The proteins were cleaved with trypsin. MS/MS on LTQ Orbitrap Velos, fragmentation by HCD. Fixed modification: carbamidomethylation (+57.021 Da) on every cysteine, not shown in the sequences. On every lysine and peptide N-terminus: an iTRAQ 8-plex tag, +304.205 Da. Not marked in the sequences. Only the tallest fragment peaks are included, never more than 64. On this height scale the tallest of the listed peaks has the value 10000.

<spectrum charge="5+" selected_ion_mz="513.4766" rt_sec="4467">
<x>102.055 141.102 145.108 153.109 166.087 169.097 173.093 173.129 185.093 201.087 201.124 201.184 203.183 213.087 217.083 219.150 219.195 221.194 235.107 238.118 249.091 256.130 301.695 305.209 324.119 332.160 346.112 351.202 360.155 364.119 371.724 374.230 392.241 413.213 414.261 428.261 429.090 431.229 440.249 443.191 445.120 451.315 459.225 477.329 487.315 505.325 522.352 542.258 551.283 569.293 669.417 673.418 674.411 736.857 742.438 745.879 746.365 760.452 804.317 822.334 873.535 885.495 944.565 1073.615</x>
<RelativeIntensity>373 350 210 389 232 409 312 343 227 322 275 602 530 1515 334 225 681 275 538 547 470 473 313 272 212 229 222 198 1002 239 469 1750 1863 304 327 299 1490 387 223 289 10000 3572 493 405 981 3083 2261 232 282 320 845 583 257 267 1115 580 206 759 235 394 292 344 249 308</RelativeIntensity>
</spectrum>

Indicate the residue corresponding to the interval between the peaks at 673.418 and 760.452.
The two peaks differ by 87.034; this matches serine (S), residue mass 87.032.

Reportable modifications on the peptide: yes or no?
Yes. Present: oxidation on M13.

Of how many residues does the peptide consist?
Its length is 18 residues.

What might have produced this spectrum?
SLPASLAEPDFVM[Oxidation]TDFAK
Certainty: 0.99
Competing matches: none in contention

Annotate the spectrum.
E immonium = 102.055; int. PAS-H2O = 238.118; int. PAS = 256.130; intact tag = 305.209; int. PDF = 360.155; int. M[Oxidation]TD = 364.119; b1 = 392.241; int. PASLA = 440.249; y1 = 451.315; int. PDFV = 459.225; a2 = 477.329; b2-H2O = 487.315; b2 = 505.325; y2 = 522.352; int. PASLAE = 569.293; y3 = 669.417; b4 = 673.418; b4 isotope = 674.411; y10-H2O++ = 736.857; b5-H2O = 742.438; y10++ = 745.879; b5 = 760.452; b6 = 873.535; y5 = 885.495; b7 = 944.565; b8 = 1073.615

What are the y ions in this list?
y1, y2, y3, y5 and y10.

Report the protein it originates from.
Ubiquitin-like modifier-activating enzyme 1 (Uba1, Q5U300, Rattus norvegicus), residues 305 to 322.

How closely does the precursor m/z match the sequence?
The error is -1.4 ppm relative to the theoretical m/z of 513.4773.